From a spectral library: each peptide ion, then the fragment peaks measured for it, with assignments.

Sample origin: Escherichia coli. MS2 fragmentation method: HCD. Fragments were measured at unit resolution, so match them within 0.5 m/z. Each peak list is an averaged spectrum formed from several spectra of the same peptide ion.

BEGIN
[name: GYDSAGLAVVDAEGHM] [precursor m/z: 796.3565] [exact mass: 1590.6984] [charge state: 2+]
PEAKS
221.10 ... 19 (b2);
262.14 ... 70;
287.13 ... 26 (y2);
331.22 ... 24;
344.09 ... 43 (y3);
473.25 ... 17 (y4);
506.29 ... 13;
544.29 ... 26 (y5);
581.33 ... 8;
609.40 ... 13;
623.33 ... 13;
659.29 ... 29 (y6);
660.26 ... 12 (y6 iso1);
724.40 ... 22;
758.34 ... 51 (y7);
857.41 ... 38 (y8);
894.49 ... 25;
928.45 ... 55 (y9);
950.48 ... 10;
1041.55 ... 13 (y10);
1098.53 ... 51 (y11);
1099.60 ... 20 (y11 iso1);
1104.65 ... 100;
1105.68 ... 33;
1133.60 ... 6;
1331.78 ... 14
END
Estimated probability: 99%

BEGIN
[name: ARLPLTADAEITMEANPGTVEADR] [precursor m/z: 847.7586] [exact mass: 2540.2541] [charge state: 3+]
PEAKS
175.01 ... 26 (y1);
214.62 ... 15;
296.55 ... 14;
365.23 ... 26;
369.06 ... 19;
413.97 ... 14;
429.36 ... 21;
455.27 ... 15 (b9^2+);
475.19 ... 15;
510.86 ... 19;
543.31 ... 18;
550.23 ... 22;
589.30 ... 24 (y5);
606.51 ... 30;
615.14 ... 15;
617.66 ... 18;
627.06 ... 40 (b12^2+);
634.34 ... 14;
635.78 ... 17;
657.68 ... 23;
662.34 ... 17;
674.30 ... 18;
676.20 ... 20;
690.36 ... 31 (y6);
694.56 ... 15;
730.47 ... 15;
747.48 ... 19 (y7);
788.26 ... 17;
798.10 ... 20;
807.24 ... 37;
808.58 ... 17;
815.93 ... 30;
820.32 ... 18;
829.58 ... 27;
838.59 ... 50 (b8);
839.56 ... 21 (b8 iso1);
842.06 ... 41 (prec-H2O^3+);
844.40 ... 100 (y8);
849.93 ... 18 (b16^2+);
874.61 ... 14;
883.90 ... 14;
893.21 ... 16;
900.23 ... 18;
909.56 ... 21 (b9);
911.53 ... 15;
930.42 ... 30;
937.41 ... 16;
946.04 ... 16;
950.42 ... 15;
958.53 ... 39 (y9);
969.40 ... 16;
972.52 ... 15;
1000.87 ... 21;
1017.51 ... 22;
1029.57 ... 64 (y10);
1038.61 ... 54 (b10);
1039.57 ... 19 (b10 iso1);
1059.67 ... 32;
1158.60 ... 36 (y11);
1159.63 ... 23 (y11 iso1);
1190.17 ... 14;
1234.52 ... 18;
1253.67 ... 19;
1289.68 ... 14 (y12)
END
Estimated probability: 99%